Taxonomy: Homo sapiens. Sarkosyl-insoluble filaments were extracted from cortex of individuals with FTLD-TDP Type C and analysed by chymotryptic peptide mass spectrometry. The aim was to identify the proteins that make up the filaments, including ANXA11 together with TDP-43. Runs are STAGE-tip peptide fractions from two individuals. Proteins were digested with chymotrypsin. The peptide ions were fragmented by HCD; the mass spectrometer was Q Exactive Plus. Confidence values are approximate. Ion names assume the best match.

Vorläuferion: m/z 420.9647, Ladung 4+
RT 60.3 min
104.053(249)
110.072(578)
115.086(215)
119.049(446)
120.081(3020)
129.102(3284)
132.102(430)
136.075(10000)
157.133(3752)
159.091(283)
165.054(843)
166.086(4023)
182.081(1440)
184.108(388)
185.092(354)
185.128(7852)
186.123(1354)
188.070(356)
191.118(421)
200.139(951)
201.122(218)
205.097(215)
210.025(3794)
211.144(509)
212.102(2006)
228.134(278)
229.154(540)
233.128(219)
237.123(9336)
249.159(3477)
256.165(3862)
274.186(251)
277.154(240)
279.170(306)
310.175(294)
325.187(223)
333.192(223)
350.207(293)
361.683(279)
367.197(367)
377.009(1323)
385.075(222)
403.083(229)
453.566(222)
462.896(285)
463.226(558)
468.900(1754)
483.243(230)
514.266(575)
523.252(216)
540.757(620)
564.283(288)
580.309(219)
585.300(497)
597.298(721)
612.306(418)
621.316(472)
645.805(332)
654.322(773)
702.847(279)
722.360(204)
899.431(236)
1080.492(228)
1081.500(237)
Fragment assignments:
* 182.081 = y1+
* 310.175 = y2+
* 367.197 = y3+
* 514.266 = y4+
* 585.300 = y5+
* 722.360 = y6+
* 361.683 = y6++
* 483.243 = y8++
* 540.757 = y9++
* 597.298 = y10++
* 654.322 = y11++
* 702.847 = y12++
* 468.900 = y12+++
* 523.252 = y13+++
* 277.154 = b2+
* 645.805 = y11-NH3++
* 249.159 = a2+
* 325.187 = internal PNI
* 333.192 = internal FGK
* 110.072 = imm(H)
* 120.081 = imm(F)
* 136.075 = imm(Y)
Top candidate: LYPNIDKDHAFGKY 99%
Mods: none
Chemical formula: C79H113N19O22
Calculated mass: 1679.8308 Da
Precursor error: -0.6 ppm
Intensity explained: 34%
Cleavages seen: 12 of 13
From protein: Signal transducer and activator of transcription 1-alpha/beta (STAT1, P42224)
Protein positions: 667-680